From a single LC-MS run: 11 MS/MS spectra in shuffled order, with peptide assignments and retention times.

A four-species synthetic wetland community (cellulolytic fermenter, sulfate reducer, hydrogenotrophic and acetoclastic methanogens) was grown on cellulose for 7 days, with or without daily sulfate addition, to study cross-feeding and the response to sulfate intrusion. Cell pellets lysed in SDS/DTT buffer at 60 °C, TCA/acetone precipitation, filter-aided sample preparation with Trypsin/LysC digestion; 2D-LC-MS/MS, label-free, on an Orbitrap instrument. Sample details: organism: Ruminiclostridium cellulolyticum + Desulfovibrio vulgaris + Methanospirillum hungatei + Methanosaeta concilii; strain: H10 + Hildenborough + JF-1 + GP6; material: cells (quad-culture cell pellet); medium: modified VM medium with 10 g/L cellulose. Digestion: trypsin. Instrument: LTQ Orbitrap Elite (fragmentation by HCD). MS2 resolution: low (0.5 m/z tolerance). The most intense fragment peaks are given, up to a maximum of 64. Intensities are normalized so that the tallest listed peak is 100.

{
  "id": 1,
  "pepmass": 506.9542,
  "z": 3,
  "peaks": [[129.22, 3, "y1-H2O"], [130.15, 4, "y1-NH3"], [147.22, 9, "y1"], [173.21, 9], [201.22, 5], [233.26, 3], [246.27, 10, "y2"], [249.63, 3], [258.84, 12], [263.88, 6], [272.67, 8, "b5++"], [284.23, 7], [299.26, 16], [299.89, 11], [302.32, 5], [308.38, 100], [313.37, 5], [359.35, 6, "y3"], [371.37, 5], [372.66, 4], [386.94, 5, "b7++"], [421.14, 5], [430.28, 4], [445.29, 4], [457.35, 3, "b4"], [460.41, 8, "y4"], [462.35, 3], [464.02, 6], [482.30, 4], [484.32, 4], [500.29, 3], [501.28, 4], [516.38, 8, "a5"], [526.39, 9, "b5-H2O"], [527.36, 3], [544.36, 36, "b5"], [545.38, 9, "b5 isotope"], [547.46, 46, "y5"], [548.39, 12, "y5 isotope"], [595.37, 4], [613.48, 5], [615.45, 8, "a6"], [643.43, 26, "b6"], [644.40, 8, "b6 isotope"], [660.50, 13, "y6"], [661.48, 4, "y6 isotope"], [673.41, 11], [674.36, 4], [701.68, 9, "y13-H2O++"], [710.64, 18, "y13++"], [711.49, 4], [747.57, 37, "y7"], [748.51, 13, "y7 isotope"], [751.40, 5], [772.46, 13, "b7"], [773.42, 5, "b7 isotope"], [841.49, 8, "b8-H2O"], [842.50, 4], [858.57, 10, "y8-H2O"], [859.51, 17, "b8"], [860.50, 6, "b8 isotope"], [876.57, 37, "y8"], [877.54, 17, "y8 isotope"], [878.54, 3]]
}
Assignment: VSRNSVESISTIVK (near certain, 99%)
Eluted at 28.7 min

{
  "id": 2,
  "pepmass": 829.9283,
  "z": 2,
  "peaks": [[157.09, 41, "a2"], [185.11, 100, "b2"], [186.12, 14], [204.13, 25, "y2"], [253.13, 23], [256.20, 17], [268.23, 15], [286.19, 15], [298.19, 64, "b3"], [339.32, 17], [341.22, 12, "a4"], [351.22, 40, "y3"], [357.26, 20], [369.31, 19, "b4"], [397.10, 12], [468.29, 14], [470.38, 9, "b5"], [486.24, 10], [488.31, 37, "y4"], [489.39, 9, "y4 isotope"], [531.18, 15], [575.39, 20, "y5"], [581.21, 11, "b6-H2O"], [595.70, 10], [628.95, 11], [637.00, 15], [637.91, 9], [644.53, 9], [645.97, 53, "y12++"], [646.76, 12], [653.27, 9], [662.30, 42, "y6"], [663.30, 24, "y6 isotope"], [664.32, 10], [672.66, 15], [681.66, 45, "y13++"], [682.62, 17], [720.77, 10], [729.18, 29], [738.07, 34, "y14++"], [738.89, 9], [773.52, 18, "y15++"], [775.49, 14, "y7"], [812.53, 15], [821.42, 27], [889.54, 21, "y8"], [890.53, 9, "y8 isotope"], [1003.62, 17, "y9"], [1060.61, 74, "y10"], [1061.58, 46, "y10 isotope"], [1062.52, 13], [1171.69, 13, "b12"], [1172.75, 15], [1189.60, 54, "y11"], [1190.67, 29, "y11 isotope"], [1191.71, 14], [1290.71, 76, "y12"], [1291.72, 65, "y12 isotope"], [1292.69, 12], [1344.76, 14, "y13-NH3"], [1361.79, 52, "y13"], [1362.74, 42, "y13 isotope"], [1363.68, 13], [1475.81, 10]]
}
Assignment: IAIATEGNNISSHFGK (near certain, 99%)
Eluted at 29.1 min

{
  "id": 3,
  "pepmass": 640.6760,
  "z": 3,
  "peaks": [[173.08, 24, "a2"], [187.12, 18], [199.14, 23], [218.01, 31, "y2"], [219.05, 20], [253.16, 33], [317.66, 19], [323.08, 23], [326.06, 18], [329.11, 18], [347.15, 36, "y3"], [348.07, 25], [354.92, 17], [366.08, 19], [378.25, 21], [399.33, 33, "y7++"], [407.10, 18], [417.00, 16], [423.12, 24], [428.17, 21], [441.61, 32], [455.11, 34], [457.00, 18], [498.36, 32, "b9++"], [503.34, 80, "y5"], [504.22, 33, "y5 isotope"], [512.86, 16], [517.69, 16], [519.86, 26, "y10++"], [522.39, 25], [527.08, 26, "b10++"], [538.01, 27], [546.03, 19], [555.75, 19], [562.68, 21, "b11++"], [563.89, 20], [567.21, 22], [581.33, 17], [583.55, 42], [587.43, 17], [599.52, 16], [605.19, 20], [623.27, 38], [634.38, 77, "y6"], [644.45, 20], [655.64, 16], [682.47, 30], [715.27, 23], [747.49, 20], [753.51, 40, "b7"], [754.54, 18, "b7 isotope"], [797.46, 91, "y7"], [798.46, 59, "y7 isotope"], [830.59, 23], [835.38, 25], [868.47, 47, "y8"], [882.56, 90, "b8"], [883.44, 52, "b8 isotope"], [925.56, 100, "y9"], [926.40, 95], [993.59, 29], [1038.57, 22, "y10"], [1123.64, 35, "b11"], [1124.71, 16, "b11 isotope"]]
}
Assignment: VTVKPEVELGAYMGVEAK (near certain, 99%)
Eluted at 56.6 min

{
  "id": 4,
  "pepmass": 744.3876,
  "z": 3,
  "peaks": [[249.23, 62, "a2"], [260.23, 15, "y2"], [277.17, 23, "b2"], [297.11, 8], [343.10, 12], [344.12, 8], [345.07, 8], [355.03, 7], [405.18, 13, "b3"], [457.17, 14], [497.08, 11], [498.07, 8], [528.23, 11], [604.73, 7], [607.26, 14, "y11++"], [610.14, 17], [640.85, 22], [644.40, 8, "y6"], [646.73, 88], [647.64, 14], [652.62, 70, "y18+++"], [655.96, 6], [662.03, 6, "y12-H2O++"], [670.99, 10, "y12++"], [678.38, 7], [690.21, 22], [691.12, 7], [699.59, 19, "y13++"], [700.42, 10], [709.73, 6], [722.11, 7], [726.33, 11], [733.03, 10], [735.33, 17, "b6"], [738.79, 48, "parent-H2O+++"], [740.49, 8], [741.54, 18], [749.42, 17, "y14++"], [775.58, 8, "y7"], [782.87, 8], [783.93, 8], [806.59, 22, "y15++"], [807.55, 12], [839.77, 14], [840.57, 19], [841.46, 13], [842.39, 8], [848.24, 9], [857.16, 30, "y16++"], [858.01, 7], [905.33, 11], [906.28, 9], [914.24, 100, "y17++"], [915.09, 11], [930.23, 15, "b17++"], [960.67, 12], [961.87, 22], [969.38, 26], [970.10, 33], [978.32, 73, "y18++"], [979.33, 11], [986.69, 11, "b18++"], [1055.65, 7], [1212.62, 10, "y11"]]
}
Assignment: YIQNTDVGKGNEHMATVILK (near certain, 99%)
Eluted at 37.4 min

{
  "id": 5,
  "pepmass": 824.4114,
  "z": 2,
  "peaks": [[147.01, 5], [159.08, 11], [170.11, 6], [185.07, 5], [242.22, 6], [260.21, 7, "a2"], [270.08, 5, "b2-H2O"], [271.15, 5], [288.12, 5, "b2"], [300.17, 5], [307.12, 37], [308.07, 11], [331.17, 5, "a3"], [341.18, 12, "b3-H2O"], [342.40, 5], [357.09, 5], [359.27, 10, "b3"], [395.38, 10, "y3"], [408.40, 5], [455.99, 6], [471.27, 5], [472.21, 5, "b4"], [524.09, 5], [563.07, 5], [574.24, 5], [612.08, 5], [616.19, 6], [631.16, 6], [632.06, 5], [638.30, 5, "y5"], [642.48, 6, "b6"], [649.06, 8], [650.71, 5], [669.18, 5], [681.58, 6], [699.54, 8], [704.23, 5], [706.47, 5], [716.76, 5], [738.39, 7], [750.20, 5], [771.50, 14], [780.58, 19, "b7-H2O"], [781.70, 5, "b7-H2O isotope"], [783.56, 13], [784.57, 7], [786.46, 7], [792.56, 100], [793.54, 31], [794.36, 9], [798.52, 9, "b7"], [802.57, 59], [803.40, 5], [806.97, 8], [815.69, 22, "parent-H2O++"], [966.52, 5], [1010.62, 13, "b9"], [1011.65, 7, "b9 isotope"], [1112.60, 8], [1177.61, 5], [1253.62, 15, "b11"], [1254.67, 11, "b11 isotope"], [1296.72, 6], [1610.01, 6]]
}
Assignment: WTALAVRPDQDTM(+15.99)K (near certain, 99%)
Eluted at 28.4 min

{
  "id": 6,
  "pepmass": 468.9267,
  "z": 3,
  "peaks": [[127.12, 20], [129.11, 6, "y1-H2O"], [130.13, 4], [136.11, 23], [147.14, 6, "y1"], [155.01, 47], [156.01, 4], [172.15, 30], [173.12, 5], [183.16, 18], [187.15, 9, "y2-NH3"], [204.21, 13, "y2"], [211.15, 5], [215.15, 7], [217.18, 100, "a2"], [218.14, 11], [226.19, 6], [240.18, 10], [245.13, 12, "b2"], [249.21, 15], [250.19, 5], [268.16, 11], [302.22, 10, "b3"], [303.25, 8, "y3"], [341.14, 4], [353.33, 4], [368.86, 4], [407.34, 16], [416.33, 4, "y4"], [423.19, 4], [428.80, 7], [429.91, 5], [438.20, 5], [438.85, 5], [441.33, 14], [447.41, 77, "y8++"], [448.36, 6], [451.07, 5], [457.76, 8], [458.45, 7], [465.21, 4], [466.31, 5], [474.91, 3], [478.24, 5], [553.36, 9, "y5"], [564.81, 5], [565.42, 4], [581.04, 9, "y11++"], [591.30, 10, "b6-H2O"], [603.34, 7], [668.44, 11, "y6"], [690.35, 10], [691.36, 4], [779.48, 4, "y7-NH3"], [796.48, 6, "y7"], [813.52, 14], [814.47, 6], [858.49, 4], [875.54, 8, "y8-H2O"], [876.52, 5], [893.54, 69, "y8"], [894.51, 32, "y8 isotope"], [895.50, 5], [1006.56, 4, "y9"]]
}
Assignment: MIGPIPQDHIVGK (near certain, 99%)
Eluted at 28.8 min

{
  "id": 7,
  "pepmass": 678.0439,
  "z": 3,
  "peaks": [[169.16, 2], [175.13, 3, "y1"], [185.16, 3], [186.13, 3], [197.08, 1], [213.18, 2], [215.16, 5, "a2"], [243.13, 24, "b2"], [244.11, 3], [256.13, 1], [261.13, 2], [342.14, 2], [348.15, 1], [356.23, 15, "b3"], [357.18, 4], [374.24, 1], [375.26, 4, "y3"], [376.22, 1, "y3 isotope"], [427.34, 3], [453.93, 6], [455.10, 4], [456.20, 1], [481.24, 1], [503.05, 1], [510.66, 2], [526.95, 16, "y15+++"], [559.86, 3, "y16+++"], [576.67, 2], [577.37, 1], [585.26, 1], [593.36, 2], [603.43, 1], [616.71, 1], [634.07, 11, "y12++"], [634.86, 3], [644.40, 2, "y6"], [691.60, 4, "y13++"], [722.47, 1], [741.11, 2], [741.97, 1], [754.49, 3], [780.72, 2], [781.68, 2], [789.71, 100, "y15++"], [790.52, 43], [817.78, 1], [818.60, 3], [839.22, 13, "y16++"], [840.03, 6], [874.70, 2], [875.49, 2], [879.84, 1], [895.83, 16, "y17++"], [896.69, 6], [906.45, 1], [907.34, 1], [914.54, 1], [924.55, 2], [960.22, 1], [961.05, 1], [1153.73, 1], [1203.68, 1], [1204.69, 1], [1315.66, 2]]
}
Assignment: LEIVPVDNPLAARPGDTVR (near certain, 99%)
Eluted at 41.3 min

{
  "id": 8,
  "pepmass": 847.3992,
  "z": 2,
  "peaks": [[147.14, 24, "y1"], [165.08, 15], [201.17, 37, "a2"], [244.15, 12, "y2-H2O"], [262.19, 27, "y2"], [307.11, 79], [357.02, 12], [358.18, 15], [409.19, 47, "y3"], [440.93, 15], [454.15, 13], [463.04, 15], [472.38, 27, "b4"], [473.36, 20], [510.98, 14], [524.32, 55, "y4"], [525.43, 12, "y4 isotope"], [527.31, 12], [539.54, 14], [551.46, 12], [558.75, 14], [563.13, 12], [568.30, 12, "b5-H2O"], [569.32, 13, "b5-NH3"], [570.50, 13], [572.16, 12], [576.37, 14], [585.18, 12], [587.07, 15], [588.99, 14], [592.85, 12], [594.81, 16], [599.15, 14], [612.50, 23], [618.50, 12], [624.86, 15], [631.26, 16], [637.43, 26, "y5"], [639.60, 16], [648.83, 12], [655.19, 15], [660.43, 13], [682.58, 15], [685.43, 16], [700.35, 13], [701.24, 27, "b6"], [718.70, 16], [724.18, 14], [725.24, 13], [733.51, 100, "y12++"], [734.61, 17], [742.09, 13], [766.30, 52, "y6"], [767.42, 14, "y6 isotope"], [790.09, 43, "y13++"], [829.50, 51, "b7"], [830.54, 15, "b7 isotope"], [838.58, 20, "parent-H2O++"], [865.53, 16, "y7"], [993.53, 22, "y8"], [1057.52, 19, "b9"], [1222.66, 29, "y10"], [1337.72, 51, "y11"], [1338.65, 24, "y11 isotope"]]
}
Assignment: DIKDNDQVEIDFDK (near certain, 99%)
Eluted at 31.7 min

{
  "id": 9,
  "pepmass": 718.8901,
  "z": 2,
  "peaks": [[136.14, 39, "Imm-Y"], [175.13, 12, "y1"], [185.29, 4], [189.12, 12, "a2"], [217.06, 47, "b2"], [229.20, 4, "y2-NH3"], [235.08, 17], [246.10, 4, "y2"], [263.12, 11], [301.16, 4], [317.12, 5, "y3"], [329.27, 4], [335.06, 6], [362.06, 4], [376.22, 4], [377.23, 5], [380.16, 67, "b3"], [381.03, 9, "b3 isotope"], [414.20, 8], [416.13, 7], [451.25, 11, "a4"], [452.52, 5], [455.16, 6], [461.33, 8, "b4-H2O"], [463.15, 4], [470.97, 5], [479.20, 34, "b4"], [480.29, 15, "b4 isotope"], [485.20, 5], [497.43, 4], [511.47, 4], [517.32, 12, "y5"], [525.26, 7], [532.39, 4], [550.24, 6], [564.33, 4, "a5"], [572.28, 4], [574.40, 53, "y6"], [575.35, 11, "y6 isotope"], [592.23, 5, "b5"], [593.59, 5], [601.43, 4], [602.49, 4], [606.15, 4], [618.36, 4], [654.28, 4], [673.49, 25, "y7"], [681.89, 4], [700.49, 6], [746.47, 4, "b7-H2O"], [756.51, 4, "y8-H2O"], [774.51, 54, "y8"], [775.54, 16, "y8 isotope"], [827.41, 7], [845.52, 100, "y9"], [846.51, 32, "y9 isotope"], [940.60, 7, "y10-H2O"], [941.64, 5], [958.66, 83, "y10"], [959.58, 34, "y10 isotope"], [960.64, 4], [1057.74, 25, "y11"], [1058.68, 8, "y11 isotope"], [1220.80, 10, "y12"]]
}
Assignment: SEYVIATVGTVAAR (near certain, 99%)
Eluted at 34.2 min

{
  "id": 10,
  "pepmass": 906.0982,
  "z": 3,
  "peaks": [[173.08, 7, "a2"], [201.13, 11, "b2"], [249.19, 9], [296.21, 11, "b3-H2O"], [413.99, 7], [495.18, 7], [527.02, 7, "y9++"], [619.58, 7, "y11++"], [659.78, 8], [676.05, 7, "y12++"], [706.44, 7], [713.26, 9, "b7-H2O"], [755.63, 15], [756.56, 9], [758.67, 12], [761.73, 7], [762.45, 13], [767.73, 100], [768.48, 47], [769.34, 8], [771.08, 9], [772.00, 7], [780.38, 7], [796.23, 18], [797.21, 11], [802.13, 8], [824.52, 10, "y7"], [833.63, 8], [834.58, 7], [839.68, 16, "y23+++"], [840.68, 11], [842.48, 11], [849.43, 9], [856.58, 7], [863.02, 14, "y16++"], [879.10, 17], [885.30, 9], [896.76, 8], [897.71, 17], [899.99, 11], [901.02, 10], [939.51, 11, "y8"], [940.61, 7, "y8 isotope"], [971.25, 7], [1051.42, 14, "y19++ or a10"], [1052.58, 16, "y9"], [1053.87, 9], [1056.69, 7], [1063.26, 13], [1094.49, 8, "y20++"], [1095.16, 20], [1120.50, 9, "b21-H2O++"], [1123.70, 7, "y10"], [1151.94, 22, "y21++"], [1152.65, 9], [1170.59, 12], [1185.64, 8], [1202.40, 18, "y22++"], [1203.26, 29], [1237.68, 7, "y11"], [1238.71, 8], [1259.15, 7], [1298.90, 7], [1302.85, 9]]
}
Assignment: ISLTNSDM(+15.99)NSDGDINALDFAM(+15.99)LKAK (near certain, 99%)
Eluted at 45.5 min

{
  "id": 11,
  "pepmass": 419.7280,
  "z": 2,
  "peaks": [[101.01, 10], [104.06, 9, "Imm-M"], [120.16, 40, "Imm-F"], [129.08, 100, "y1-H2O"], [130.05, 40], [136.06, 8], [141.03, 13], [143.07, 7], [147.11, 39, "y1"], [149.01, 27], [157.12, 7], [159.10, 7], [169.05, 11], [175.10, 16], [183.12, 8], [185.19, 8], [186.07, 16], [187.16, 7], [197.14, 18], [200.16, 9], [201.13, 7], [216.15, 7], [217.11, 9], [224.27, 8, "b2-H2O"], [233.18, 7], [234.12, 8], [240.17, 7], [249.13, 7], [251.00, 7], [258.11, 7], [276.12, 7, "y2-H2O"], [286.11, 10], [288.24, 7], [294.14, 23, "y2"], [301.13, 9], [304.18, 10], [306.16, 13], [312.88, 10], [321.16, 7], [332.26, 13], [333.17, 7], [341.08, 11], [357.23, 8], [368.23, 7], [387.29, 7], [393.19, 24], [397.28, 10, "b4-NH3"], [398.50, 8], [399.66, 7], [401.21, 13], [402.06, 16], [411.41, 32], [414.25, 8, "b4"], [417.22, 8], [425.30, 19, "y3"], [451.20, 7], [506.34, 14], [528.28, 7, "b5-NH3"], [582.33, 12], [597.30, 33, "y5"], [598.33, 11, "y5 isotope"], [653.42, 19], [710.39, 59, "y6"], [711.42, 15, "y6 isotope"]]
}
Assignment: KLGDMFK (near certain, 99%)
Eluted at 22.6 min